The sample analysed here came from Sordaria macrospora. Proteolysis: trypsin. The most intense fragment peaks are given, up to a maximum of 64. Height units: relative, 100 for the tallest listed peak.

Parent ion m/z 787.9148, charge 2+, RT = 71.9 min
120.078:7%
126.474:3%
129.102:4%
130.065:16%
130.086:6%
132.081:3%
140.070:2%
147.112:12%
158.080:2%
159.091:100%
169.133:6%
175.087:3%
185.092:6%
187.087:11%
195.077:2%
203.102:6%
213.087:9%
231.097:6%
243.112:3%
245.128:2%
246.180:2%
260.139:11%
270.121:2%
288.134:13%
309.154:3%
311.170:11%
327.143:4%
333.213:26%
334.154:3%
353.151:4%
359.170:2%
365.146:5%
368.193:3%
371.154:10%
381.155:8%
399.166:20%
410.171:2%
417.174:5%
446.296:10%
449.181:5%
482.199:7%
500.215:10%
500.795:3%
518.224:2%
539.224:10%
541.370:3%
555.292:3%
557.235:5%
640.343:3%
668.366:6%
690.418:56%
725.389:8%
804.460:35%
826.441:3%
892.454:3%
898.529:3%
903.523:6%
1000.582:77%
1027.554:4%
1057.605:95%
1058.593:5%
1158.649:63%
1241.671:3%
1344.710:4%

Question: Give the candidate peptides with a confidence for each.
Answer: ETWTGPVNPFISVK - confident, 99%

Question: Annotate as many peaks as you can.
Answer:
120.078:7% [Imm-F]
126.474:3% [?]
129.102:4% [y1-H2O]
130.065:16% [?]
130.086:6% [y1-NH3]
132.081:3% [?]
140.070:2% [?]
147.112:12% [y1]
158.080:2% [?]
159.091:100% [Imm-W]
169.133:6% [?]
175.087:3% [?]
185.092:6% [?]
187.087:11% [?]
195.077:2% [?]
203.102:6% [a2]
213.087:9% [b2-H2O]
231.097:6% [b2]
243.112:3% [?]
245.128:2% [int. PF]
246.180:2% [y2]
260.139:11% [int. TW-CO]
270.121:2% [int. TW-H2O]
288.134:13% [int. TW]
309.154:3% [?]
311.170:11% [int. PVN]
327.143:4% [?]
333.213:26% [y3]
334.154:3% [?]
353.151:4% [?]
359.170:2% [int. NPF]
365.146:5% [?]
368.193:3% [int. GPVN]
371.154:10% [?]
381.155:8% [?]
399.166:20% [b3-H2O]
410.171:2% [?]
417.174:5% [b3]
446.296:10% [y4]
449.181:5% [?]
482.199:7% [?]
500.215:10% [b4-H2O]
500.795:3% [y9^2+]
518.224:2% [b4]
539.224:10% [?]
541.370:3% [?]
555.292:3% [int. PVNPF]
557.235:5% [b5-H2O]
640.343:3% [?]
668.366:6% [?]
690.418:56% [y6]
725.389:8% [?]
804.460:35% [y7]
826.441:3% [?]
892.454:3% [?]
898.529:3% [?]
903.523:6% [y8]
1000.582:77% [y9]
1027.554:4% [?]
1057.605:95% [y10]
1058.593:5% [?]
1158.649:63% [y11]
1241.671:3% [?]
1344.710:4% [?]

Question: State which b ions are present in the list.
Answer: b2, b3 and b4.